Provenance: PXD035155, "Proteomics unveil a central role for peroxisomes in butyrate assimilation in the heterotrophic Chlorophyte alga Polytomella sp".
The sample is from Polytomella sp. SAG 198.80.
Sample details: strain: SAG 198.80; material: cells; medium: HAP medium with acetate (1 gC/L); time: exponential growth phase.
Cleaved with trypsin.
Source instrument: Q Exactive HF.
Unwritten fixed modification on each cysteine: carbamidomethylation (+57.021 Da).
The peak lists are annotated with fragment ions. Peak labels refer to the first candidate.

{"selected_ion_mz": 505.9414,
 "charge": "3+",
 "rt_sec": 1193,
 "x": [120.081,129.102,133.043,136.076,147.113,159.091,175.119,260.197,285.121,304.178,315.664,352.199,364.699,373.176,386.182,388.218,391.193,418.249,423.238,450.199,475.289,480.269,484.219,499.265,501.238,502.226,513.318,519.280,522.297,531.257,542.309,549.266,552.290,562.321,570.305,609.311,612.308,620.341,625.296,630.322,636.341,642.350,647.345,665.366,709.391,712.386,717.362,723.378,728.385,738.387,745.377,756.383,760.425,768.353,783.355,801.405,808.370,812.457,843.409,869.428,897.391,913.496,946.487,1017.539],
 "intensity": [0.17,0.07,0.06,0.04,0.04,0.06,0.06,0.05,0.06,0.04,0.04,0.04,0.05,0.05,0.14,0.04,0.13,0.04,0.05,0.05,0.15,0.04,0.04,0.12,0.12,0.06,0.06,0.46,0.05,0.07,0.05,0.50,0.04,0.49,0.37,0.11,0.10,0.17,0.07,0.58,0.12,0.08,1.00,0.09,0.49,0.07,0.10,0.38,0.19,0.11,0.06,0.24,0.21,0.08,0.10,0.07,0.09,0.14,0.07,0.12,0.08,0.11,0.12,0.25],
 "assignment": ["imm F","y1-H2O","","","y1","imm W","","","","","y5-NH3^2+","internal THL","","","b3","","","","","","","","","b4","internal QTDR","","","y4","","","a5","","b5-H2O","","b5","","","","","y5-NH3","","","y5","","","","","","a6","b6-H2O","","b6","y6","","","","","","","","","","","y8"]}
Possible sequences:
* FTHLAWIQTDRK, probability 99%
PTMs: none; Molecular formula: C70H106N20O18; Mass error: +2.0 ppm; Explained intensity: 46%; Bonds covered: 7 of 11; Neutral mass: 1514.802 Da; Residues the ladder does not order: F1-H3, T9-R11